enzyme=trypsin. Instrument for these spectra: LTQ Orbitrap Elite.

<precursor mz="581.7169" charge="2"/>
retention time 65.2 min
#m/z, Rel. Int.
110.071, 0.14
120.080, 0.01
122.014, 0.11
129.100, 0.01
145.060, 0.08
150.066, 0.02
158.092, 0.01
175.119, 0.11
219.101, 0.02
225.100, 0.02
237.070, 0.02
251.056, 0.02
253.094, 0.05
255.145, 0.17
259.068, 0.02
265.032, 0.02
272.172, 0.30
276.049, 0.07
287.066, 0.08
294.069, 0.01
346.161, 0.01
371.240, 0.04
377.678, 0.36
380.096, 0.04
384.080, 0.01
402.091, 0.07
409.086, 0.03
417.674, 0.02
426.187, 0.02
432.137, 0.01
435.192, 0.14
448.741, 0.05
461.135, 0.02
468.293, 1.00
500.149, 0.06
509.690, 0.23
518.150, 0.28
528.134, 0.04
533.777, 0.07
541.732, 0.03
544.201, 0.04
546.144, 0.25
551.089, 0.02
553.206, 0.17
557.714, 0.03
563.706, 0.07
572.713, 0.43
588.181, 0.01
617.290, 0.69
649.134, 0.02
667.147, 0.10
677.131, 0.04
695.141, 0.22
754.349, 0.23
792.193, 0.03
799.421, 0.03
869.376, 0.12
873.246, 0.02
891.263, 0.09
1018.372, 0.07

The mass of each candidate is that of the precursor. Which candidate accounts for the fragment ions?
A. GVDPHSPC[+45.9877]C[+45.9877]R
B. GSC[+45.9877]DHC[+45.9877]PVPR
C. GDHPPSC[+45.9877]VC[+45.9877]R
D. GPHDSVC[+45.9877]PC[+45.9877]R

(B)

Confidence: 99%
Assignments: 110.07 H immonium | 145.06 b2 | 158.09 y1-NH3 | 175.12 y1 | 225.10 internal DH-CO | 253.09 internal DH | 255.15 y2-NH3 | 265.03 internal C[+45.9877]D | 272.17 y2 | 276.05 b3-H2O | 371.24 y3 | 377.68 y6 2+ | 402.09 internal C[+45.9877]DH | 409.09 b4 | 426.19 y7-H2O 2+ | 435.19 y7 2+ | 468.29 y4 | 509.69 y8 2+ | 518.15 a5 | 528.13 b5-H2O | 544.20 y9-H2O 2+ | 546.14 b5 | 551.09 internal C[+45.9877]DHC[+45.9877] | 553.21 y9 2+ | 572.71 p-H2O 2+ | 617.29 y5 | 667.15 a6 | 677.13 b6-H2O | 695.14 b6 | 754.35 y6 | 792.19 b7 | 869.38 y7 | 873.25 b8-H2O | 891.26 b8 | 1018.37 y8